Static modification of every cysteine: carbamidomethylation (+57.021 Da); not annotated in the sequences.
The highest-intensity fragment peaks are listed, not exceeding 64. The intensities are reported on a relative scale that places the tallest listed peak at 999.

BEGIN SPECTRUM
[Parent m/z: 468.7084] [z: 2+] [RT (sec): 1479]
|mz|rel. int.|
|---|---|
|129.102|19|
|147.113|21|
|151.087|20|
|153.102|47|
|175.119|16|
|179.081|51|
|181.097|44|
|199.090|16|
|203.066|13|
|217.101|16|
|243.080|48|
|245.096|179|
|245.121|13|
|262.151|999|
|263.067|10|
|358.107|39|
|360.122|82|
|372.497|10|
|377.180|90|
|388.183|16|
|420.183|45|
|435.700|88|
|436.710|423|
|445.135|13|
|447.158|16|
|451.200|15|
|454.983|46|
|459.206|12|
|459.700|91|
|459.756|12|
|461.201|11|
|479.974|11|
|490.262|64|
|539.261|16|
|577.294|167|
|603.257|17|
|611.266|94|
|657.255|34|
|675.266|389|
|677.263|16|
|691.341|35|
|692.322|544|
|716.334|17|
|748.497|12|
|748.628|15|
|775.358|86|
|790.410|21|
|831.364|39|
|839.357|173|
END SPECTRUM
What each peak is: 175.119 = y1 +R, 262.151 = y2 +S, 377.180 = y3 +D, 490.262 = y4 +L, 577.294 = y5 +S, 692.322 = y6 +D, 839.357 = y7 +M(ox), 420.183 = y7++, 245.096 = b2 +PM(ox), 360.122 = b3 +D, 447.158 = b4 +S, 675.266 = b6 +LD, 775.358 = y7-CH4SO, 388.183 = y7-CH4SO++, 181.097 = b2-CH4SO, 611.266 = b6-CH4SO, 657.255 = b6-H2O, 217.101 = a2, 436.710 = prec-CH4SO++, 459.700 = prec-H2O++, 203.066 = internal DS
Candidate peptides:
  PM(ox)DSLDSR: very high, 99%
PTMs: oxidation on M2
Chemical formula: C36H61N11O16S
Precursor mass error: +0.4 ppm
Explained intensity: 84%
Bond coverage: 7 of 7
Protein match: Signal transducer and activator of transcription 5A (STAT5A, P42229)
Protein positions: 771-778
Species: Homo sapiens
Neutral mass: 935.402 Da

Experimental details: This sample is of Homo sapiens origin. Enzyme used for proteolysis: trypsin. Fragmentation was done with HCD.